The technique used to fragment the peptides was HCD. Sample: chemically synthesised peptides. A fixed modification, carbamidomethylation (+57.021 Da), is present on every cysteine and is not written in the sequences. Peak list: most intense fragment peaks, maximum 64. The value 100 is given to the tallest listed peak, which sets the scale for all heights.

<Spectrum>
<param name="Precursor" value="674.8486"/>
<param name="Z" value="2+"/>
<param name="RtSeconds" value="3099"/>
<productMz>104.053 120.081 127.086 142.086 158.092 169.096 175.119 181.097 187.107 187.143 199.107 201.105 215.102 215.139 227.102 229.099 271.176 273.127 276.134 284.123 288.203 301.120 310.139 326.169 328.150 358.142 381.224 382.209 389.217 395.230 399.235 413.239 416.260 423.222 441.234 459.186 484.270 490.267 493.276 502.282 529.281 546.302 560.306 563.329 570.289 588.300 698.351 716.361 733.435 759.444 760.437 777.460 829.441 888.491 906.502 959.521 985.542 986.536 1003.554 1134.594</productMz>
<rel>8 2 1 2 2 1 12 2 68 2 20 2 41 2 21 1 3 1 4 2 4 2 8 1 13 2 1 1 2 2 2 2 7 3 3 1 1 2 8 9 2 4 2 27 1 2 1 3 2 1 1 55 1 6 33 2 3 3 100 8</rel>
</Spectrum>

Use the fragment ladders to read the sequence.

The precursor has m/z 674.8486 and charge 2+, which gives a neutral mass of 1347.683 Da.

y series, read from the C-terminus, starting from water plus a proton (19.018):
y1 175.119: +156.101 = R
y2 288.203: +113.084 = L/I
y3 416.260: +128.057 = Q
y4 563.329: +147.069 = F
y6 777.460: +214.131 = a gap that may be L/I + T (this step gives no order)
y7 906.502: +129.042 = E
y8 1003.554: +97.052 = P
y9 1134.594: +131.040 = M
Step from the final y ion to the whole peptide (MH+): 214.10 = a gap that may be D + V (this step gives no order)

The steps fix <gap 214.10>MPE<gap 214.131>FQLR, where a mass stands for residues that they leave open. Leu and Ile weigh the same, so both are written L.

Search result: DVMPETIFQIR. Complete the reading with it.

Gap 214.10 -> DV (214.095)
Gap 214.131 -> TI (214.132)
The peptide's calculated mass is 1347.686 Da.

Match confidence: 0.99
Peak annotations: 104.053 (M immonium); 120.081 (F immonium); 158.092 (y1-NH3); 175.119 (y1); 187.107 (a2); 187.143 (int. TI-CO); 199.107 (int. PE-CO); 201.105 (int. MP-CO); 215.102 (b2); 215.139 (int. TI); 227.102 (int. PE); 229.099 (int. MP); 271.176 (y2-NH3); 276.134 (int. FQ); 288.203 (y2); 310.139 (int. PET-H2O); 328.150 (int. PET); 358.142 (int. MPE); 389.217 (int. IFQ); 399.235 (y3-NH3); 416.260 (y3); 441.234 (int. PETI); 459.186 (int. MPET); 490.267 (int. TIFQ); 493.276 (y8-H2O^2); 502.282 (y8^2); 546.302 (y4-NH3); 563.329 (y4); 588.300 (int. PETIF); 716.361 (int. PETIFQ); 759.444 (y6-H2O); 760.437 (y6-NH3); 777.460 (y6); 888.491 (y7-H2O); 906.502 (y7); 985.542 (y8-H2O); 986.536 (y8-NH3); 1003.554 (y8); 1134.594 (y9)